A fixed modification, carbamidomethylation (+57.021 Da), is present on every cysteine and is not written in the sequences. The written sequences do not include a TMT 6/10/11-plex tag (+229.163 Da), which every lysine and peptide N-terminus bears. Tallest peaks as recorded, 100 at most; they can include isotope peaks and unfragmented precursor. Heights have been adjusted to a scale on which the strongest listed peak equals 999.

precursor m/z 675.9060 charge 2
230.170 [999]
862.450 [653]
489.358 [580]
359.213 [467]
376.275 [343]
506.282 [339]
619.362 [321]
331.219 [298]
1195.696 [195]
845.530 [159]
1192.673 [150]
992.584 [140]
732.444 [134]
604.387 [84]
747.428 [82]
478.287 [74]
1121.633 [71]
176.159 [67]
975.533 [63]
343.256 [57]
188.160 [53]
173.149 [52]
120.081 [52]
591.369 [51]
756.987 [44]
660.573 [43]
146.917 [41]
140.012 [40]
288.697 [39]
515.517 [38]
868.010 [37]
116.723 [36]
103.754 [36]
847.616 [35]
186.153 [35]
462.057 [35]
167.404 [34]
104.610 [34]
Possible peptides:
- EFLQDLK (99%)
Formula: C57[13C]8H105N11[15N]2O17
Precursor mass error: +1.0 ppm
Cleavages seen: 6 of 6
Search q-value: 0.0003
Source protein: Acidic fibroblast growth factor intracellular-binding protein (FIBP, O43427)
Location: 236-242
Protein's organism: Homo sapiens
Order taken from the database: none
Peak labels:
376.275  y(1)
489.358  y(2)
604.387  y(3)
732.444  y(4)
845.530  y(5)
992.584  y(6)
359.213  b(1)
506.282  b(2)
619.362  b(3)
747.428  b(4)
862.450  b(5)
975.533  b(6)
331.219  a(1)
478.287  a(2)
591.369  a(3)
120.081  immonium F
230.170  whole tag

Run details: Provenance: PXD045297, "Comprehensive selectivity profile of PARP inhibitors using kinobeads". Species of origin: Homo sapiens. Protein cleavage by trypsin.